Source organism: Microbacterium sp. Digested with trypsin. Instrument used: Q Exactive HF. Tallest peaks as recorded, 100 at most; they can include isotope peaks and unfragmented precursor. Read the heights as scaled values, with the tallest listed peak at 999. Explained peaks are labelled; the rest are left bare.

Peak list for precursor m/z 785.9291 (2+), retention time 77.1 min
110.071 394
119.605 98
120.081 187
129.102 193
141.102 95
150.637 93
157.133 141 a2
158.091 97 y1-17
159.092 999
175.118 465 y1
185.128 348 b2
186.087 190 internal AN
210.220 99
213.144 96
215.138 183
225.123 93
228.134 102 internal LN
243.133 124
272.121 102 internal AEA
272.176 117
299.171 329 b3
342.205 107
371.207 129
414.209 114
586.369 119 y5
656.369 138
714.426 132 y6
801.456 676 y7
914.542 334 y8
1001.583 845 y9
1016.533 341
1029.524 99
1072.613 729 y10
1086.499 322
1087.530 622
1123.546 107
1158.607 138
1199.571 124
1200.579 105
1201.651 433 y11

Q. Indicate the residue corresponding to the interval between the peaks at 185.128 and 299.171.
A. The gap is 114.043, which matches asparagine (N), residue mass 114.043.

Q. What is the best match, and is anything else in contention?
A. LANAEASLSQALNLR
Estimated confidence: high

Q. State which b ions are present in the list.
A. b2 and b3.